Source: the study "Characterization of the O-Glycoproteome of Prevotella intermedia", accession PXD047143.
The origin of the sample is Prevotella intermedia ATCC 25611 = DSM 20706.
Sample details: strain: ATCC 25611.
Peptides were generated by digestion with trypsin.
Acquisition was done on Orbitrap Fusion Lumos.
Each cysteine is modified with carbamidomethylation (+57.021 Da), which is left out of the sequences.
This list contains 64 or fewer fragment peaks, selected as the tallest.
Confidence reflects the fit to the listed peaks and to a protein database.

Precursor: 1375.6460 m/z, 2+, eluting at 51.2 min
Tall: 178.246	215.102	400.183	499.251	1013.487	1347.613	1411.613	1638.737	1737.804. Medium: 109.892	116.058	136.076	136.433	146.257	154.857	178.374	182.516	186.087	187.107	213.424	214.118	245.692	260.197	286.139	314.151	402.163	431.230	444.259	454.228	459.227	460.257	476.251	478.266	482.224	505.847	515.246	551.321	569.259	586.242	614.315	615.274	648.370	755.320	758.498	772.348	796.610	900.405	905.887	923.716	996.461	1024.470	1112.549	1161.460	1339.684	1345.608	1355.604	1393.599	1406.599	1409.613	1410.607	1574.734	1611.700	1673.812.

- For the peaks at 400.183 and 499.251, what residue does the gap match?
  Gap 99.068: valine (V), residue mass 99.068.

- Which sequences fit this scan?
  DVANVSGEQIVNIGSQDM(+15.99)NDAVW(+31.99)LK
Certainty: 90%

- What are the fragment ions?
  186.087: int(AN)
187.107: a(2)
214.118: int(NV)
215.102: b(2)
260.197: y(2)
286.139: b(3)
400.183: b(4)
402.163: int(SGEQ)
431.230: int(VW(+31.99)L)
460.257: y(3)-H2O
478.266: y(3)
482.224: b(5)-NH3
499.251: b(5)
569.259: b(6)-NH3
648.370: y(5)
755.320: b(8)-NH3
772.348: b(8)
900.405: b(9)
996.461: b(10)-NH3
1013.487: b(10)
1024.470: y(8)
1112.549: b(11)
1339.684: b(13)
1347.613: y(12)-CH4SO
1393.599: y(12)-H2O
1411.613: y(12)
1574.734: y(14)-CH4SO
1638.737: y(14)
1673.812: y(15)-CH4SO
1737.804: y(15)

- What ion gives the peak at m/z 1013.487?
  m/z 1013.487 is assigned as b(10), that is, the first 10 residues (DVANVSGEQI), charge 1+.